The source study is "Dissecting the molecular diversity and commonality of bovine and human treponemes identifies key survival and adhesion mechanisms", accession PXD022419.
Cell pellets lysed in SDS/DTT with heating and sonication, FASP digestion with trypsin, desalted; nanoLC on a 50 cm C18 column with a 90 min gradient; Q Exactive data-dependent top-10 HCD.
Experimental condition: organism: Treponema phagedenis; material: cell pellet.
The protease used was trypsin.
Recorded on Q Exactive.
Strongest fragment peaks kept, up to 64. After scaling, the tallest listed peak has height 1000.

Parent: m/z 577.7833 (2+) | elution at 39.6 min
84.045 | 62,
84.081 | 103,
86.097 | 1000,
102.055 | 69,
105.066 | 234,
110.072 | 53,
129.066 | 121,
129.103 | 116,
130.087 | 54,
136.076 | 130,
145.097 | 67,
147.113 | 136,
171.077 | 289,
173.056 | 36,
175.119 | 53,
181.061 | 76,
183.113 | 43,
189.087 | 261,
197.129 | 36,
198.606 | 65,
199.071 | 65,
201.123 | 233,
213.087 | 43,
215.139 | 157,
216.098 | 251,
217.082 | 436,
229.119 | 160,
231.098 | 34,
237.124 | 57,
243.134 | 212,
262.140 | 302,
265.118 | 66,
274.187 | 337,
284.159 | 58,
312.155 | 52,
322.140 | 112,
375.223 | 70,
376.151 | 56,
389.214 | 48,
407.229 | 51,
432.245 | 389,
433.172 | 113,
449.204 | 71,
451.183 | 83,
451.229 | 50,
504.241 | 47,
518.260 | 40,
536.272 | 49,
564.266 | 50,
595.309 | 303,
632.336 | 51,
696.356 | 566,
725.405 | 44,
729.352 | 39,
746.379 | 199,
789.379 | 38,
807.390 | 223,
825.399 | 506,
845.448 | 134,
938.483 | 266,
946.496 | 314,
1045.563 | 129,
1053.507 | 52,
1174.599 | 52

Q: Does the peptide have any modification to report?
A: The answer is no.

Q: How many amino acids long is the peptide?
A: Length: 10 residues.

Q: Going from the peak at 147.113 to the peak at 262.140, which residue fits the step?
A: Taking the difference yields 115.027, in agreement with aspartate (D), residue mass 115.027.

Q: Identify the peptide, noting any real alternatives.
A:
* TDIETYGIDK (secure, 99%)

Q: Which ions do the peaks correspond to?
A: Imm-L/I (86.097); y_6 (696.356); y_7 (825.399); b_2 (217.082); y_4 (432.245); y_5 (595.309); y_2 (262.140); y_8 (938.483); a_2 (189.087); internal-DI-CO (201.123); y_7-H2O (807.390); internal-IE (243.134); internal-DI (229.119); internal-IE-CO (215.139); y_1 (147.113); Imm-Y (136.076); y_1-H2O (129.103); internal-TYG (322.140); Imm-K-NH3 (84.081); internal-ETYG (451.183); internal-YGID (449.204); y_3 (375.223); Imm-E (102.055); internal-TY (265.118); b_2-H2O (199.071); Imm-E-H2O (84.045); internal-TY-CO (237.124); y_1-NH3 (130.087); y_9 (1053.507); b_3-H2O (312.155); internal-ET-H2O (213.087); internal-ET (231.098)
Looks chimeric with: SQVELEVTVNKDDVR/3 at m/z 577.64, with y_1 (175.119); b_2 (216.098); y_2 (274.187); y_3 (389.214); y_4 (504.241); y_5 (632.336); y_6 (746.379); y_7 (845.448); y_8 (946.496); y_9 (1045.563); y_10 (1174.599)